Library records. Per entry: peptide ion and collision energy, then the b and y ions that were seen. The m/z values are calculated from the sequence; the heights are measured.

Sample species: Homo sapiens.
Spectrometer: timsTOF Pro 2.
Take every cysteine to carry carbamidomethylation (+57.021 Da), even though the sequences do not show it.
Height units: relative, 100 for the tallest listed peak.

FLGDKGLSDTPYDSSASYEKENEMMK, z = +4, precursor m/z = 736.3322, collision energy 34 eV
433.208; 32 b4
455.212; 76 y7++
467.237; 64 b9++
517.761; 85 b10++
561.303; 63 b5
601.265; 56 y9++
644.781; 36 y10++
705.333; 70 b13++
723.816; 44 y12++
731.409; 60 b7
767.332; 44 y13++
781.322; 34 y6
792.365; 24 b15++
818.441; 18 b8
824.845; 46 y14++
906.377; 63 y15++
909.417; 51 y7
933.468; 64 b9
954.903; 100 y16++
1034.515; 93 b10
1038.459; 27 y8
1062.940; 42 y18++
1106.456; 35 y19++
1191.509; 67 y21++
1201.523; 21 y9
1288.555; 58 y10
1359.592; 35 y11
1648.683; 46 y14

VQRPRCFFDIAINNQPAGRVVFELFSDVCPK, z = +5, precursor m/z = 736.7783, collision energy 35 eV
244.166; 28 y2
384.235; 14 b3
404.196; 15 y3
426.700; 28 y7++
503.265; 26 y4
603.795; 59 b9++
618.292; 19 y5
621.297; 24 y10++
660.338; 21 b10++
695.856; 100 b11++
705.324; 68 y6
752.398; 77 b12++
809.420; 44 b13++
826.927; 21 y14++
852.392; 65 y7
862.445; 25 y15++
866.441; 32 b14++
910.972; 48 y16++
930.470; 28 b15++
944.488; 33 b7
965.476; 6 y8
1032.023; 6 y18++
1043.026; 22 b18++
1089.044; 28 y19++
1094.519; 13 y9
1241.587; 14 y10
1319.668; 12 b10
1358.200; 15 b23++

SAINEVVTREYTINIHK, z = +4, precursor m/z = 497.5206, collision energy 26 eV
272.160; 79 b3
284.172; 81 y2
386.203; 42 b4
397.256; 60 y3
511.299; 41 y4
587.322; 71 y9++
614.314; 40 b6
637.846; 96 y10++
687.380; 99 y11++
725.430; 63 y6
736.915; 76 y12++
801.436; 100 y13++
858.457; 76 y14++

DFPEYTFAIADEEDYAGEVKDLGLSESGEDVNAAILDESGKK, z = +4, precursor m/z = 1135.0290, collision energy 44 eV
489.198; 63 b4
548.304; 55 y5
652.261; 43 b5
663.331; 77 y6
753.309; 64 b6
773.391; 100 y15++
889.499; 55 y8
900.377; 69 b7
971.415; 63 b8
1066.540; 49 y21++
1084.499; 65 b9
1124.053; 57 y22++
1145.616; 60 y11
1155.536; 61 b10
1203.518; 64 b21++
1388.629; 56 b25++
1399.605; 27 b12

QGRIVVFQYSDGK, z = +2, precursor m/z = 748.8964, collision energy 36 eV
406.193; 64 y4
554.341; 69 b5
653.409; 55 b6
697.315; 98 y6
800.478; 100 b7
844.384; 47 y7
928.536; 71 b8
943.452; 59 y8
1091.600; 82 b9
1155.604; 7 y10
1178.632; 33 b10
1293.659; 44 b11

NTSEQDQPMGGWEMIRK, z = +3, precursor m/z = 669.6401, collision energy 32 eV
216.098; 57 b2
431.734; 53 y6++
432.173; 47 b4
460.245; 44 y7++
488.755; 50 y8++
547.338; 42 y4
602.802; 100 y10++
666.831; 52 y11++
675.258; 49 b6
676.381; 34 y5
724.345; 77 y12++
788.374; 94 y13++
852.895; 47 y14++
862.460; 31 y6
896.411; 92 y15++
919.482; 43 y7
946.935; 24 y16++
976.503; 57 y8
1107.544; 40 y9
1204.597; 43 y10
1331.532; 28 b12

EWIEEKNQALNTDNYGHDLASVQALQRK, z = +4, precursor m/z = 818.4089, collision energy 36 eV
316.129; 100 b2
431.272; 72 y3
615.394; 86 y5
678.333; 66 b11++
687.298; 47 b5
711.894; 49 y13++
728.857; 91 b12++
743.452; 41 y6
786.370; 69 b13++
815.393; 50 b6
850.447; 85 y15++
907.961; 87 y16++
929.553; 77 y8
958.485; 90 y17++
1000.590; 64 y9
1015.506; 33 y18++
1128.532; 29 b9
1355.659; 75 b11

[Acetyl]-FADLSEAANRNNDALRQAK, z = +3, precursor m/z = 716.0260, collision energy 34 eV
515.275; 62 y9++
650.347; 93 y11++
685.866; 79 y12++
686.431; 67 y6
721.385; 71 y13++
785.906; 72 y14++
829.422; 80 y15++
885.964; 86 y16++
915.501; 75 y8
943.477; 71 y17++
978.996; 100 y18++
1029.544; 77 y9

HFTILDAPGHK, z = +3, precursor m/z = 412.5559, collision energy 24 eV
219.627; 11 y4++
284.172; 16 y2
285.135; 15 b2
341.193; 26 y3
364.192; 26 b6++
386.182; 25 b3
438.246; 100 y4
499.266; 55 b4
509.283; 24 y5
549.801; 24 y10++
612.350; 13 b5
624.310; 94 y6
727.377; 37 b6
737.394; 10 y7
798.414; 11 b7
850.478; 16 y8
895.467; 17 b8
951.526; 13 y9

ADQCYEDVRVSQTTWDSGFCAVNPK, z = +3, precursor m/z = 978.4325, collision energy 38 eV
244.166; 53 y2
358.208; 100 y3
457.277; 51 y4
475.161; 80 b4
528.314; 42 y5
569.235; 45 b9++
618.769; 54 b10++
638.224; 40 b5
640.790; 68 y11++
688.345; 51 y6
691.314; 69 y12++
726.315; 40 b12++
767.266; 61 b6
776.838; 17 b13++
805.867; 45 y14++
827.362; 42 b14++
835.413; 50 y7
849.383; 35 y15++
882.293; 39 b7
892.435; 54 y8
898.917; 35 y16++
920.402; 51 b15++
976.968; 42 y17++
977.915; 46 b16++
979.467; 42 y9
981.362; 50 b8
1021.431; 59 b17++
1026.502; 42 y18++
1049.942; 40 b18++
1094.494; 32 y10
1123.476; 32 b19++
1137.463; 33 b9
1230.068; 40 y21++
1236.531; 17 b10
1239.010; 49 b21++
1280.573; 43 y11
1288.544; 87 b22++
1310.084; 44 y22++
1323.563; 42 b11
1345.566; 45 b23++
1381.620; 21 y12
1482.668; 36 y13
1653.717; 27 b14